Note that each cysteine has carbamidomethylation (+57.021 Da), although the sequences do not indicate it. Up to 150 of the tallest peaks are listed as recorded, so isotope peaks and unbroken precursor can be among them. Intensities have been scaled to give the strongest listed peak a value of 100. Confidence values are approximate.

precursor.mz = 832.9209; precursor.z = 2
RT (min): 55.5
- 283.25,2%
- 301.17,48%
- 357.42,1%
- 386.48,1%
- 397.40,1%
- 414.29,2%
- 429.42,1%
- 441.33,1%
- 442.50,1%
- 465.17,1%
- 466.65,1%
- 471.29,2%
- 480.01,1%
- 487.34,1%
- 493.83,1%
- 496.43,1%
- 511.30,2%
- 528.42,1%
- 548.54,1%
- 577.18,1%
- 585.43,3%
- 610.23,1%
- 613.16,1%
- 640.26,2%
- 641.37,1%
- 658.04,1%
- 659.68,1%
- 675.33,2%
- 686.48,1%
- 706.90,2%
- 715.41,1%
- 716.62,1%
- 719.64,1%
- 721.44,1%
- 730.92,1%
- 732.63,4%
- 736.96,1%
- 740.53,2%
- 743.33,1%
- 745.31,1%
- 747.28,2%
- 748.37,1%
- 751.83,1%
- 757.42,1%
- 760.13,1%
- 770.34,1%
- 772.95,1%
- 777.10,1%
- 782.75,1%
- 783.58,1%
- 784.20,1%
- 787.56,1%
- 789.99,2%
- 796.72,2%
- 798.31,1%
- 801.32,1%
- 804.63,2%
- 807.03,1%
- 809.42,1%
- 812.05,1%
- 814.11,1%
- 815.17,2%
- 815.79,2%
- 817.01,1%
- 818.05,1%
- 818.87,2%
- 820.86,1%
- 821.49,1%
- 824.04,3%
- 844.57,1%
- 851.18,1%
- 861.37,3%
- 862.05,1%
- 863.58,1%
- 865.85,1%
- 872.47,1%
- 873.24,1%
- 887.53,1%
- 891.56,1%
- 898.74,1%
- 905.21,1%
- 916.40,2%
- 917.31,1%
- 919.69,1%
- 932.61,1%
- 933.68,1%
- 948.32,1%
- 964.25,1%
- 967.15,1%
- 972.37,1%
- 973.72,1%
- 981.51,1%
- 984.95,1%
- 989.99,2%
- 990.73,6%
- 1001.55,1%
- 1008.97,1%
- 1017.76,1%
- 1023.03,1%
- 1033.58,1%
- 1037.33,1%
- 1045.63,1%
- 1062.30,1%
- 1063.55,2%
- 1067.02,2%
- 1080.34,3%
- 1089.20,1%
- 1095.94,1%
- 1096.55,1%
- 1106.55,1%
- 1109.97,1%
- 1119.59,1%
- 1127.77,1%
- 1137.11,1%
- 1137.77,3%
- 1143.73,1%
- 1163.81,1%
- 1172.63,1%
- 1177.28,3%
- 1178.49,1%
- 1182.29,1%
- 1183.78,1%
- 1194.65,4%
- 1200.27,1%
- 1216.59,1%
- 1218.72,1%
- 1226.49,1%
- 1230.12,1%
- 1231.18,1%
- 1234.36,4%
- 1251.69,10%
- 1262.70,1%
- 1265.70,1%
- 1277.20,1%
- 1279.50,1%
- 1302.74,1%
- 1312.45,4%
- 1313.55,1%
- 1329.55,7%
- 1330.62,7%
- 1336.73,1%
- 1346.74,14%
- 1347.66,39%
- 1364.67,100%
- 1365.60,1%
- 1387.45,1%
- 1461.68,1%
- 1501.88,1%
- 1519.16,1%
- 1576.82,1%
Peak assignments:
y12 or b12	1364.67
y3 or b3	301.17
b12-NH3 or y12-NH3	1347.66
b12-H2O or y12-H2O	1346.74
y11 or b11	1251.69
y9	990.73
b10	1194.65
y7	732.63
y8	861.37
prec-H2O(2+)	824.04
y6	585.43
b9	1080.34
y10	1137.77
b5-NH3	511.30
b6	675.33
b7	804.63
Candidates:
#1 VSNLNFEEFNGIPGK (prob. 99%)
Calculated mass: 1663.8206 Da
Error: +4.0 ppm
Backbone bonds with an ion: 6 of 14
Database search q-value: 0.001
Measured neutral mass: 1663.827 Da
Stretches of unproven order: V1-N5, G11-K15

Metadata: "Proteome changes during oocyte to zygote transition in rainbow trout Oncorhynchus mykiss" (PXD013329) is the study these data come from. organism=Oncorhynchus mykiss. Eggs bead-pulverized in 1% SDS; 100 µg protein run briefly into SDS-PAGE, lanes cut, reduced, alkylated, trypsin in-gel digested; nanoLC C18 60 min gradient, Orbitrap top-4 data-dependent acquisition. Sample conditions: material: egg; extract: 1% SDS lysate, in-gel trypsin digest. The protein sample was treated with trypsin for digestion. The instrument was LTQ Orbitrap Elite, and the fragmentation method was CID. Expect fragment mass errors of up to 0.5 m/z.